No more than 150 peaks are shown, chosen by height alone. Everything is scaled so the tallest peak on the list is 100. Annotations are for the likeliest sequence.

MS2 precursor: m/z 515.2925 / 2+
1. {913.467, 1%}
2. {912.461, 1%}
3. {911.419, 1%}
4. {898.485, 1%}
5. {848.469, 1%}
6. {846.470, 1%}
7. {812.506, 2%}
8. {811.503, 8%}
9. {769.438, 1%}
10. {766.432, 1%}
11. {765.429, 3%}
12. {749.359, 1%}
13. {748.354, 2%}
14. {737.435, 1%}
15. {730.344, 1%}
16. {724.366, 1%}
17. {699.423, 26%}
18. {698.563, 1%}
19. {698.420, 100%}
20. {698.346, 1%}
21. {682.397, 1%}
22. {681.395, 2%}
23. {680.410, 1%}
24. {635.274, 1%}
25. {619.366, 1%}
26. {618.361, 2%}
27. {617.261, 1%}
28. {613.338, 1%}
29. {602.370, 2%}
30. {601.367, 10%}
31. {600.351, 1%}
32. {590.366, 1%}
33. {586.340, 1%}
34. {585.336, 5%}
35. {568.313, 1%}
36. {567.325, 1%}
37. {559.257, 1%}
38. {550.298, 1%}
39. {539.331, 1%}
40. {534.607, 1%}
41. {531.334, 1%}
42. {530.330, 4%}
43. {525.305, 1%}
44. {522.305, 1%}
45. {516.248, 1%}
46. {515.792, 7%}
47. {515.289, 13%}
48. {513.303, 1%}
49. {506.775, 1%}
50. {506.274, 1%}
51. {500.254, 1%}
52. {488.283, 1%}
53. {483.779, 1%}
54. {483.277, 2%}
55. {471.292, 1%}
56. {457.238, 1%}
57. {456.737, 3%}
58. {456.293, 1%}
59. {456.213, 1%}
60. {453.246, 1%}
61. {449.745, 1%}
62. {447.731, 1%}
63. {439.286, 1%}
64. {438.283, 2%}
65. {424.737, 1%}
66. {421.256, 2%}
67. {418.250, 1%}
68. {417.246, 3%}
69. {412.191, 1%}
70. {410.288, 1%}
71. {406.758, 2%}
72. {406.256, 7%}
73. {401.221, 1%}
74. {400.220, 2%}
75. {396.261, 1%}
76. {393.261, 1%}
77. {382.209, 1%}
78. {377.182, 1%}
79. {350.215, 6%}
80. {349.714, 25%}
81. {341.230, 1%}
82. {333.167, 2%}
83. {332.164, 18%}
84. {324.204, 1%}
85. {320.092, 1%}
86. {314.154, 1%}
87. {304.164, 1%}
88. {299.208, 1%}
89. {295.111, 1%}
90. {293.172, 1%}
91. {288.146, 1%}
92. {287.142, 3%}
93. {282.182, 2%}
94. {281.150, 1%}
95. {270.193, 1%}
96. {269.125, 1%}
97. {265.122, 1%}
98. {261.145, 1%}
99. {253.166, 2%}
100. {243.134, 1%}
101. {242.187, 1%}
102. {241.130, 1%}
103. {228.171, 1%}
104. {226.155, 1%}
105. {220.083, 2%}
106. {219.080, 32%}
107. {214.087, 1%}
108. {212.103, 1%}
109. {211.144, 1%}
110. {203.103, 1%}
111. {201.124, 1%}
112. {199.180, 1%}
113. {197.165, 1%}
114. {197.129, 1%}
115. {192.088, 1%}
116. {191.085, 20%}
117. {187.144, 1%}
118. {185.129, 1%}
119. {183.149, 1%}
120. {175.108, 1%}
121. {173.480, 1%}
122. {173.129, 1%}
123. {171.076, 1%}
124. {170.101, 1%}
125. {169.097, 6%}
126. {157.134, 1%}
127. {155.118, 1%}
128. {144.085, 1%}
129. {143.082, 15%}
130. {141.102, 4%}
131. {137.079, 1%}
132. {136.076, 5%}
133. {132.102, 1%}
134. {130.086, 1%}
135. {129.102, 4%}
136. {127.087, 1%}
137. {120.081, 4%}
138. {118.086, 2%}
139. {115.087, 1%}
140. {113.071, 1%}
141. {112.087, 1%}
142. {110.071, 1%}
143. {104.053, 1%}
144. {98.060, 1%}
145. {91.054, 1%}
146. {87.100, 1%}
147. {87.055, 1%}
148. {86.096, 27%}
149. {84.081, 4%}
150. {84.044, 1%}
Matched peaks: y1 +L = 132.102 | y2 +E = 261.145 | y3 +R = 417.246 | y4 +L = 530.330 | y5 +A = 601.367 | y6 +P = 698.420 | y6(2+) = 349.714 | y7 +I = 811.503 | y7(2+) = 406.256 | b2 +SM = 219.080 | b3 +I = 332.164 | b5 +PA = 500.254 | b6 +L = 613.338 | b7 +R = 769.438 | b8 +E = 898.485 | b8(2+) = 449.745 | y2-H2O = 243.134 | y3-NH3 = 400.220 | y4-NH3 = 513.303 | y6-H2O = 680.410 | y6-NH3 = 681.395 | b3-H2O = 314.154 | a2 = 191.085 | p(2+) = 515.289 | int PA-CO = 141.102 | int AL-CO = 157.134 | int PA = 169.097 | int IP-CO = 183.149 | int AL = 185.129 | int IP = 211.144 | int LR = 270.193 | int IPA = 282.182 | int ALR = 341.230 | int PALR = 438.283 | int PALRE = 567.325 | imm E-H2O = 84.044 | imm L/I = 86.096 | imm M = 104.053 | imm R-NH3 = 112.087 | imm L/I M+1 = 87.100 | int PA M+1 = 170.101 | a2 M+1 = 192.088 | b2 M+1 = 220.083 | b3 M+1 = 333.167 | y6(2+) M+1 = 350.215 | y3-NH3 M+1 = 401.221 | y7(2+) M+1 = 406.758 | y3 M+1 = 418.250 | int PALR M+1 = 439.286 | p(2+) M+1 = 515.792 | y4 M+1 = 531.334 | y5 M+1 = 602.370 | y6-NH3 M+1 = 682.397 | y6 M+1 = 699.423 | y7 M+1 = 812.506
Matches:
  SMIPALREL - 99%
Modifications: none
Formula: C45H80N12O13S
Calculated mass: 1028.5689 Da
Bonds covered: 7 of 8
Species: Homo sapiens
Measured neutral mass: 1028.570 Da
Apparently also in the isolation window: KLGTAFFM(+15.99)V, 2+, precursor 515.28. Ions: y1 = 118.086 | b2 = 242.187 | y2 = 265.122 | b3 = 299.208 | y3 = 412.191 | b5 = 471.292 | y4 = 559.257 | b6 = 618.361 | b7 = 765.429 | b8 = 912.461

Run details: The sample originates from Homo sapiens. Experimental condition: run type: fraction series; strain: SK-N-MC expressing HLA-A*02:01; material: cells; health: Ewing sarcoma; treatment: interferon gamma; dose: 100 IU/mL; time: 24 h; extract: HLA class I peptides (bb7.2 immunoprecipitation); fraction: 8. Proteolytic digestion was not part of the sample preparation. MS instrument: Orbitrap Fusion | fragmentation: HCD.